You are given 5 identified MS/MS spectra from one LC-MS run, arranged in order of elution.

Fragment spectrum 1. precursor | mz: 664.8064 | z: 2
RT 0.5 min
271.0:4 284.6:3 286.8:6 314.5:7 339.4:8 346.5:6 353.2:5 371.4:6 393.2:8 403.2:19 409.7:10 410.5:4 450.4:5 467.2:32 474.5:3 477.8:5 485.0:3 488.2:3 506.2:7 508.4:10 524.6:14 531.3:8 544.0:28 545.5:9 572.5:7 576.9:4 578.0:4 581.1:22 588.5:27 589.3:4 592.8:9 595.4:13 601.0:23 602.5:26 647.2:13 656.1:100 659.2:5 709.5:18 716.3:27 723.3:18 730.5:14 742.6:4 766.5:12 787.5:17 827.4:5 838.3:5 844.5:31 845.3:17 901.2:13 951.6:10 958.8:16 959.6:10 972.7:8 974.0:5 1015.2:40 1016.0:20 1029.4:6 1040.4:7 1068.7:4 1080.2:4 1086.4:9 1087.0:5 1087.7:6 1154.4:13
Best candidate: GAGGAGGGQGAGGAGGGGR [confident]
Peak annotations:
656.1 parent-H2O++
1015.2 y14
467.2 b8-H2O
844.5 y11
544.0 y15++
716.3 y10
601.0 y17++
403.2 y5
723.3 b11-H2O
901.2 y12
595.4 b9-H2O
1154.4 b18
508.4 y14++
1086.4 y15
531.3 y7
1040.4 b16
353.2 b6-H2O
838.3 b13-NH3
659.2 y9
485.0 b8

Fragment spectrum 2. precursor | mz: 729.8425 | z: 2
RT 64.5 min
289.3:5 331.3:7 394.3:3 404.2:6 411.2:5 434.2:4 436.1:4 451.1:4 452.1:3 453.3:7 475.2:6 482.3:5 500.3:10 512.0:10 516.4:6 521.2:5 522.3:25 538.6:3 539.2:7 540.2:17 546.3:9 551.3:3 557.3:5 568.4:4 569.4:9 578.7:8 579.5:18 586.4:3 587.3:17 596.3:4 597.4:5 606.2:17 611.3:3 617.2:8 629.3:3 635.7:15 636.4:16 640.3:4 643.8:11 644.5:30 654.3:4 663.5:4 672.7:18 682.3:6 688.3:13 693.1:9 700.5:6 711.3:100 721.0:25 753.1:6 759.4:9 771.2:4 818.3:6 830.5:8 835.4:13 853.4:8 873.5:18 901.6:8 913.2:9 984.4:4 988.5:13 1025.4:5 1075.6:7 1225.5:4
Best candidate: GGSGGQGAGAAAAAADGGR [fairly confident]
Peak annotations:
721.0 parent-H2O++
688.3 y8
759.4 y9
546.3 y6
617.2 y7
830.5 y10
404.2 y4
475.2 y5
682.3 b10-H2O
289.3 y3
771.2 b11
984.4 b14
611.3 b9-H2O

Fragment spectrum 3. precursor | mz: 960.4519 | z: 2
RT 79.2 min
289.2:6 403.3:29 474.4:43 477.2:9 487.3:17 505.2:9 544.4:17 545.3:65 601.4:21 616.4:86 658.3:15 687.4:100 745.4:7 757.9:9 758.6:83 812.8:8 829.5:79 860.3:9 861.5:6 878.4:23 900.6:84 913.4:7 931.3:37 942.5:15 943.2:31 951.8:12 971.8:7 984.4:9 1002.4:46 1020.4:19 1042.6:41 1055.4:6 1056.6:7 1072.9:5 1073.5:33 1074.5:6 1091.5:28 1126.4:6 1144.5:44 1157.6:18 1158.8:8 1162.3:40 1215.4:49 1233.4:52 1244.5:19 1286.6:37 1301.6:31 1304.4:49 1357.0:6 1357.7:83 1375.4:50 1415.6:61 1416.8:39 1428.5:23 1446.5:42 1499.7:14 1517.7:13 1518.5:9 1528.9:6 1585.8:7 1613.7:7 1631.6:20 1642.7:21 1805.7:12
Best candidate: GGYGGLGRGGDSGAAAAAANGGR [fairly confident]
Peak annotations:
687.4 y8
616.4 y7
758.6 y9
829.5 y10
545.3 y6
1415.6 y17
1233.4 b15
1375.4 b17
1304.4 b16
1144.5 b14-H2O
474.4 y5
1446.5 b18
1162.3 b14
1416.8 y17 iso1
1286.6 b16-H2O
1073.5 b13-H2O
403.3 y4
1091.5 b13
1428.5 b18-H2O
1642.7 y20
1631.6 b20
544.4 b7-H2O
487.3 b6-H2O or y12++
1499.7 b19-H2O
1517.7 b19
1805.7 y21
951.8 parent-H2O++
477.2 a6
1518.5 b19 iso1
505.2 b6
1613.7 b20-H2O
1585.8 y19
1528.9 y18
289.2 y3

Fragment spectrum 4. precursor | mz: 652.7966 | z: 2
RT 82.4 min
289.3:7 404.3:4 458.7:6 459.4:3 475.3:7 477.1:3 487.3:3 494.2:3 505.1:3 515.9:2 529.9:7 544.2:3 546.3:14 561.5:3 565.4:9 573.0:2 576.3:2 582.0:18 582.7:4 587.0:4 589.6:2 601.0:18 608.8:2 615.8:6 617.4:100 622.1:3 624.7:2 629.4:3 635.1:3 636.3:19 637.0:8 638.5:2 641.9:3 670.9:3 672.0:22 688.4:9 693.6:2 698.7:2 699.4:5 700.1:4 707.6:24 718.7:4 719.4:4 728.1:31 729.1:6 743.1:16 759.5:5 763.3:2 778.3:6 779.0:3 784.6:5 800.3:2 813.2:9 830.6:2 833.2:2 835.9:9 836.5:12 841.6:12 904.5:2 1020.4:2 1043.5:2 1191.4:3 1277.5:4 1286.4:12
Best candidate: GGDSSAAAAAAADGGR [confident]
Peak annotations:
617.4 y7
546.3 b7 or y6
688.4 b9 or y8

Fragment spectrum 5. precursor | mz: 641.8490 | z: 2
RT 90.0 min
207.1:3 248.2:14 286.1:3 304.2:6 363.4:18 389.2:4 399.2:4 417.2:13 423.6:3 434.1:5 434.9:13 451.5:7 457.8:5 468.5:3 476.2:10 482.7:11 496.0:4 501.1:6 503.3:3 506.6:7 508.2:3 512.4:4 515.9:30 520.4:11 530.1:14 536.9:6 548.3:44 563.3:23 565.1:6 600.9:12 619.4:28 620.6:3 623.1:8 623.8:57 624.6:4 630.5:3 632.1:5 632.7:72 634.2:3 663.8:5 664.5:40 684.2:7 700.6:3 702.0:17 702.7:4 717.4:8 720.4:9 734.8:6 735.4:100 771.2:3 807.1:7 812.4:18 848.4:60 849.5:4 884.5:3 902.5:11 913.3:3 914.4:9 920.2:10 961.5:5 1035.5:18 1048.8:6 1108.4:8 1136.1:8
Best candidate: FSSLIATSLDTK [confident]
Peak annotations:
735.4 y7
632.7 parent-H2O++
848.4 y8
548.3 b5
664.5 y6
515.9 y10-H2O++
619.4 b6
563.3 y5
363.4 y3
1035.5 b10
530.1 b5-H2O
248.2 y2
417.2 b4-H2O
434.9 b4
520.4 a5
902.5 b9-H2O
920.2 b9
476.2 y4
720.4 b7
717.4 y7-H2O
304.2 b3-H2O
961.5 y9
849.5 y8 iso1
207.1 a2
620.6 b6 iso1

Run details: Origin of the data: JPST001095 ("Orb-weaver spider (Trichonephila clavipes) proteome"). Sample: Trichonephila clavipes. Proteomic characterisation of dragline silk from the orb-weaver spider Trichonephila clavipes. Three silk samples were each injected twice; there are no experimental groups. Experimental condition: material: dragline silk. The protease here was trypsin. Acquisition was done on LTQ Orbitrap. Fragment tolerance: 0.5 m/z.